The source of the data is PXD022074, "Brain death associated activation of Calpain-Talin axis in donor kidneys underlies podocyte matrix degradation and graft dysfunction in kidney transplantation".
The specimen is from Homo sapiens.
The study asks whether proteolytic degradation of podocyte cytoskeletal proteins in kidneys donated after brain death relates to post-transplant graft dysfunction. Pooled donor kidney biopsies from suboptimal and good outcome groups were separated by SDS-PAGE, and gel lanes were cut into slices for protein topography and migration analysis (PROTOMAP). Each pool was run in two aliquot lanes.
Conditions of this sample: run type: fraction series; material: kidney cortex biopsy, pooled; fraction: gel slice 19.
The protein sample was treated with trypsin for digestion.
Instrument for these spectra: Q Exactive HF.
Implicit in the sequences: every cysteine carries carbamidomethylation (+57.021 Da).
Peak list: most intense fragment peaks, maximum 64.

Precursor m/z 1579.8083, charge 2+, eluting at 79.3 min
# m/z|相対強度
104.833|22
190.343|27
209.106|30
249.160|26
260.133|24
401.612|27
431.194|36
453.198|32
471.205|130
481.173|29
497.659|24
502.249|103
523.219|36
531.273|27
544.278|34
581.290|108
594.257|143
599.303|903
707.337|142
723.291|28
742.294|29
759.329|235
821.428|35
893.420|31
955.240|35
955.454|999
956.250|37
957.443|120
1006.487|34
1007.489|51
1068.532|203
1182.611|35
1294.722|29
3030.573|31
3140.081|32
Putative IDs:
* ALIDMYIEGIADLGEM[+15.9949]ILLLPVCPPEEK | probable
Mods: oxidation on M16
Precursor error: +0.6 ppm
Matched intensity: 73%
Bond coverage: 8 of 27
Source protein: Glutathione S-transferase A1 (GSTA1, P08263)
Protein positions: 90-117
Marked peaks: int(PPEE) 453.20 | y4 502.25 | int(IDMY) 523.22 | b5 544.28 | y5-H2O 581.29 | y5 599.30 | b6 707.34 | y6 759.33 | y8 955.45 | b9 1006.49 | y9 1068.53